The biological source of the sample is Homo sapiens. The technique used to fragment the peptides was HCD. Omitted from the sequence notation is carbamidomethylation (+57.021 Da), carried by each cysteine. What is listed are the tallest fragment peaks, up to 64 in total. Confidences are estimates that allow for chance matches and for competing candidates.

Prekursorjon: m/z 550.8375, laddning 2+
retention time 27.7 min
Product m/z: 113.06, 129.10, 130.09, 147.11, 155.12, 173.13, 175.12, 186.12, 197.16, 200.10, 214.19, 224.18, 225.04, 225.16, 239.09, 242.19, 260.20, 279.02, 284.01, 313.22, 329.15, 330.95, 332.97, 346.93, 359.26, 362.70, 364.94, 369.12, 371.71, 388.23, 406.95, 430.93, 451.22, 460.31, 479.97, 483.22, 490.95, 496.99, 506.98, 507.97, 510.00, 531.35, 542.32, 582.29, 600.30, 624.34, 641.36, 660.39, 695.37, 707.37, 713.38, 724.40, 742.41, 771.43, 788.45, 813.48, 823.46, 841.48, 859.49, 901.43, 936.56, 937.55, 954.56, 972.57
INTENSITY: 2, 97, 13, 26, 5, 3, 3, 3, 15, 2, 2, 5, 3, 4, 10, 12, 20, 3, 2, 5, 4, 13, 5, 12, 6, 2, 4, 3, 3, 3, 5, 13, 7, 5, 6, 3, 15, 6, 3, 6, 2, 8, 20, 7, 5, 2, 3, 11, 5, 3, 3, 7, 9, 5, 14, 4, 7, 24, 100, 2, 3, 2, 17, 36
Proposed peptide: KIAQEATVLK (0.99)
Chemical formula: C49H89N13O15
Calculated mass: 1099.6601 Da
Mass error: +0.3 ppm
Intensity explained: 72%
Backbone bonds with an ion: 9 of 9
Protein match: Catenin alpha-3 (CTNNA3, Q9UI47)
Species: Homo sapiens
Order not shown by the fragments: none
Marked peaks: {"y_1": 147.11, "y_2": 260.20, "y_3": 359.26, "y_4": 460.31, "y_5": 531.35, "y_6": 660.39, "y_7": 788.45, "y_8": 859.49, "y_9": 972.57, "b_2": 242.19, "b_3": 313.22, "b_6": 641.36, "b_7": 742.41, "b_7++": 371.71, "b_8": 841.48, "b_9": 954.56, "y_1-H2O": 129.10, "y_1-NH3": 130.09, "y_7-NH3": 771.43, "b_2-H2O": 224.18, "b_2-NH3": 225.16, "b_6-NH3": 624.34, "b_7-H2O": 724.40, "b_7-H2O++": 362.70, "b_8-H2O": 823.46, "a_2": 214.19, "a_8": 813.48, "precursor-NH3++": 542.32, "int(AQ)": 200.10, "int(AQE)": 329.15}